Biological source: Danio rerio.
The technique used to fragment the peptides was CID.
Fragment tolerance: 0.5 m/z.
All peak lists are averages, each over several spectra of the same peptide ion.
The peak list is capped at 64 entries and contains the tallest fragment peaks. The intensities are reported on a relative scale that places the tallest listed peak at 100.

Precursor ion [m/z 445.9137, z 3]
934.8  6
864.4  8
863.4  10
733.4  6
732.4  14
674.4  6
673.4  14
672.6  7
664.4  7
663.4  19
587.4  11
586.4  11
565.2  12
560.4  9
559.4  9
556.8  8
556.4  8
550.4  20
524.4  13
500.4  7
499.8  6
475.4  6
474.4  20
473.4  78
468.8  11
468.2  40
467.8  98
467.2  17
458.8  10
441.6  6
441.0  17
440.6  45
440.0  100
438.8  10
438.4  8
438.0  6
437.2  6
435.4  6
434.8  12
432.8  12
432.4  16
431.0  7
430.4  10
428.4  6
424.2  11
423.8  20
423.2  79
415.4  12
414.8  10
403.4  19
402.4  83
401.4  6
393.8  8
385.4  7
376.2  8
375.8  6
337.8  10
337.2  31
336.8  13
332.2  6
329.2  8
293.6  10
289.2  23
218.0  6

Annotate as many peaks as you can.
- 289.2: y2
- 332.2: b6²⁺
- 337.2: y6²⁺
- 375.8: b7²⁺
- 393.8: y7²⁺
- 402.4: y3
- 403.4: y3 13C
- 423.2: b8-H2O²⁺
- 432.4: b8²⁺
- 437.2: b4
- 440.0: p-H2O³⁺
- 467.8: b9²⁺
- 473.4: y4
- 474.4: y4 13C
- 524.4: b10²⁺
- 550.4: b5
- 586.4: y5
- 663.4: b6
- 664.4: b6 13C
- 673.4: y6
- 674.4: y6 13C
- 732.4: b7-H2O
- 733.4: b7-H2O 13C
- 863.4: b8

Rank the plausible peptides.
{"YASDLLSLALNR": "high, 99%"}

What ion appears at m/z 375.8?
The ion b7²⁺ gives the peak at m/z 375.8; it corresponds to the first 7 residues (YASDLLS), charge 2+.

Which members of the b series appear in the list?
b4, b5, b6, b7, b8, b9 and b10.

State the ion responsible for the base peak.
It is p-H2O³⁺ at m/z 440.0: the whole peptide after loss of water.